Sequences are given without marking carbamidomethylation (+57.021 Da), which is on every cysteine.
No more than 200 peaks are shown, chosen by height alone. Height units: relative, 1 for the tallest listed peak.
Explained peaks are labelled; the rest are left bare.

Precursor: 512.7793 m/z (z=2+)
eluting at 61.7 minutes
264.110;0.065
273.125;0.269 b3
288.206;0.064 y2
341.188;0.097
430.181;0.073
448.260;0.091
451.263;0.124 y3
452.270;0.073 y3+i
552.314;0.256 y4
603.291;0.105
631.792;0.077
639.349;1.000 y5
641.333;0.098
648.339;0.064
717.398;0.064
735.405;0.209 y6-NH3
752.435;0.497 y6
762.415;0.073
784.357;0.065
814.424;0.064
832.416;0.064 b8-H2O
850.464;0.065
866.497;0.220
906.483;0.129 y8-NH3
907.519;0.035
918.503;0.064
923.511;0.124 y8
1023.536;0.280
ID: TGNLSTYIR
Reliability: high, 99%
Mods: none
Share of listed intensity explained: 64%
Backbone bonds with an ion: 6 of 8
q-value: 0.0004
Precursor neutral mass: 1023.544 Da

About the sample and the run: The sample under study is from Xenopus laevis. Conditions of this sample: material: chromatin immunoprecipitate from sperm nuclei replicated in egg extract; extract: formaldehyde cross-linked chromatin immunoprecipitation, in-gel tryptic digest. Proteolysis was carried out with trypsin. The instrument was TripleTOF 4600.